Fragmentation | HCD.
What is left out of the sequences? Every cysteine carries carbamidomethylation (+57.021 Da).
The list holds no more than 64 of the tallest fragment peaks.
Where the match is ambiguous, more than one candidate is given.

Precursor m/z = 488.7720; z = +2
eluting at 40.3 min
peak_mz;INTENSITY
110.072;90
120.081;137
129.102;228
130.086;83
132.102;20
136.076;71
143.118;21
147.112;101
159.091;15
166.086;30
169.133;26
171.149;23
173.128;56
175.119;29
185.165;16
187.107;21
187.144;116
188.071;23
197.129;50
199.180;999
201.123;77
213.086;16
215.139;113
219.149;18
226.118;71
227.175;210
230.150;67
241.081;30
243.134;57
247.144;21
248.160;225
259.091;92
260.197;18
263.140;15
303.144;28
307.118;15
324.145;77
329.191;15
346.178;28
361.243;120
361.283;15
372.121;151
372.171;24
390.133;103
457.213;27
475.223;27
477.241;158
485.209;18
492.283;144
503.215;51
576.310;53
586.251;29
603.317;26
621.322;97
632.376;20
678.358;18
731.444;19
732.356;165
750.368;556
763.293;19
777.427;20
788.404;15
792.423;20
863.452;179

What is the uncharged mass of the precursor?
975.529 Da, obtained as 2 × (m/z − 1.00728).

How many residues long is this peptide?
8 residues long.

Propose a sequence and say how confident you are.
LLEEMLTK
Probability correct: 0.99

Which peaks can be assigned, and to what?
199.180  a2
750.368  y6
129.102  y1-18
248.160  y2
227.175  b2
863.452  y7
732.356  y6-18
372.121  internal EEM-18
492.283  y4
361.243  y3
187.144  internal LT-28
215.139  internal LT
390.133  internal EEM
147.112  y1
621.322  y5
259.091  internal EE
130.086  y1-17
230.150  y2-18
243.134  internal LE
503.215  internal LEEM
197.129  internal LT-18
241.081  internal EE-18
346.178  internal MLT
475.223  internal EMLT
603.317  y5-18

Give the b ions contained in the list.
b2.

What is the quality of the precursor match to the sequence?
Error in ppm: -1.7 (calculated m/z 488.7728).